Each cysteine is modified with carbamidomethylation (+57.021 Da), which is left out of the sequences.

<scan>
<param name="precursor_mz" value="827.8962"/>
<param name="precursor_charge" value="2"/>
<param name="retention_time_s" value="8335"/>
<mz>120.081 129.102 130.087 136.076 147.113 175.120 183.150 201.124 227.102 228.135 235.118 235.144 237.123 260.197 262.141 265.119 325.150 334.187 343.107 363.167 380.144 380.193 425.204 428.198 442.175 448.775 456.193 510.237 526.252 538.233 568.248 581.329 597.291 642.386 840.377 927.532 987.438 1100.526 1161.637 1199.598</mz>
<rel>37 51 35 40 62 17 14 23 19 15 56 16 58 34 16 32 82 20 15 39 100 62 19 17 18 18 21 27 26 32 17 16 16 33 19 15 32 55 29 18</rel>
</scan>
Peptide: LNN(-nh3)MVLFDQATYDK
Confidence: 70%
Could also be: none in contention
Neutral mass: 1653.778 Da
Labelled peaks: 120.081: immonium F, 129.102: y(1)-H2O, 130.087: y(1)-NH3, 136.076: immonium Y, 147.113: y(1), 228.135: b(2), 237.123: int(TY-CO), 262.141: y(2), 265.119: int(TY), 325.150: b(3), 343.107: int(NN(-nh3)M), 380.144: int(TYD), 425.204: y(3), 428.198: a(4), 442.175: int(NN(-nh3)MV), 456.193: b(4), 526.252: y(4), 538.233: b(5)-NH3, 597.291: y(5), 840.377: y(7), 987.438: y(8), 1100.526: y(9), 1199.598: y(10)

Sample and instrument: The study covers Caenorhabditis elegans and Homo sapiens. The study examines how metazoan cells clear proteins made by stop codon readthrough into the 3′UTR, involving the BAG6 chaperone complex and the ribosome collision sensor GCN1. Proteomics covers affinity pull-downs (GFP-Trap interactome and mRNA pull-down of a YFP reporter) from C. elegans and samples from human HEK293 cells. Proteins were digested with trypsin. Acquisition: HCD on Q Exactive HF.